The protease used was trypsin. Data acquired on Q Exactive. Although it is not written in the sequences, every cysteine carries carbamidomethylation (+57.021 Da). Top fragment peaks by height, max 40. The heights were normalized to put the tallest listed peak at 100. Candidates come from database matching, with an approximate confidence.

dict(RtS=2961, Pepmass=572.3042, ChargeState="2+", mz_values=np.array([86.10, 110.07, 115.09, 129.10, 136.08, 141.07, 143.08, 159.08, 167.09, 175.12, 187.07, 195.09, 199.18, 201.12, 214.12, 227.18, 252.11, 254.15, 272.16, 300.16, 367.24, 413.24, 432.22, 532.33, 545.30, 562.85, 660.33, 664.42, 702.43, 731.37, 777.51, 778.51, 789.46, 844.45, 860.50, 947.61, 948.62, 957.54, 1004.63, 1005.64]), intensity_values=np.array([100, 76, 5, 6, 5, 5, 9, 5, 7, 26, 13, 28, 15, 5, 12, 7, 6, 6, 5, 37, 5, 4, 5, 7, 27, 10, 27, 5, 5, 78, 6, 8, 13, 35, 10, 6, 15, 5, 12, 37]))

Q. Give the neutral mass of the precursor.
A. Neutral mass: 1142.594 Da; formula: (m/z − 1.00728) × 2.

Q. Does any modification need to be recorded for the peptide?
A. The answer is no.

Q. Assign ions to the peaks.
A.
175.12	y1
432.22	y3
545.30	y4
660.33	y5
731.37	y6
844.45	y7
957.54	y8
187.07	b2
300.16	b3
413.24	b4
159.08	a2
272.16	a3
199.18	LL-CO internal
227.18	LL internal
86.10	imm L/I

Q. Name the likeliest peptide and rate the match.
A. ADLLADLQER (99%)
Probably co-isolated: AAAAASGLPLFR [z=2] - b2 143.08, b3 214.12, y4 532.33, y6 702.43, y7 789.46, y8 860.50